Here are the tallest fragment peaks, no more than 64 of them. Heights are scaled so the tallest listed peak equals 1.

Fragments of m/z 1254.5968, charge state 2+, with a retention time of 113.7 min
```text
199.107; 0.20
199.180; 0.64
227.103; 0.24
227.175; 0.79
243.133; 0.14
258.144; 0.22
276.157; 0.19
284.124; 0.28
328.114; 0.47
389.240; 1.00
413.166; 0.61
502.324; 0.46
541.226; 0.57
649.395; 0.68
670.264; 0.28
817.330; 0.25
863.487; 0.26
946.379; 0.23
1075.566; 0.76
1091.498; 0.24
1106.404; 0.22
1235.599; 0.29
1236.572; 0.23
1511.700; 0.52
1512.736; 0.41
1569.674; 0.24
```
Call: LITPEGEQEFEC[+57.0215]PDDVFILEK (0.90)
Mods: carbamidomethylation on C12; Molecular formula: C112H170N24O39S; Error: +0.5 ppm; Bonds covered: 9 of 20; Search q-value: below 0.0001; Precursor neutral mass: 2507.179 Da; Stretches of unproven order: T3-E9, F10-E11, P13-D14, D15-V16, E20-K21
Ion assignments: 276.157 is y2+ +EK | 389.240 is y3+ +L | 502.324 is y4+ +I | 649.395 is y5+ +F | 863.487 is y7+ +DV | 1075.566 is y9+ +PD | 1235.599 is y10+ +C[+57.0215] | 1511.700 is y12+ +FE | 227.175 is b2+ +LI | 258.144 is y2-H2O+ | 199.180 is a2+ | 199.107 is TP internal | 227.103 is PE internal | 243.133 is LE internal | 284.124 is PEG internal | 328.114 is PDD internal | 413.166 is PEGE internal | 541.226 is PEGEQ internal | 670.264 is PEGEQE internal

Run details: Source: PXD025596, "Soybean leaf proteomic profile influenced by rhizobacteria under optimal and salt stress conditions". Source species: Glycine max. Recorded for this sample: material: leaf; setting: growth chamber, vermiculite; time: 28 days after planting. Enzymatic digestion was performed using trypsin. Mass spectrometer used: Q Exactive HF.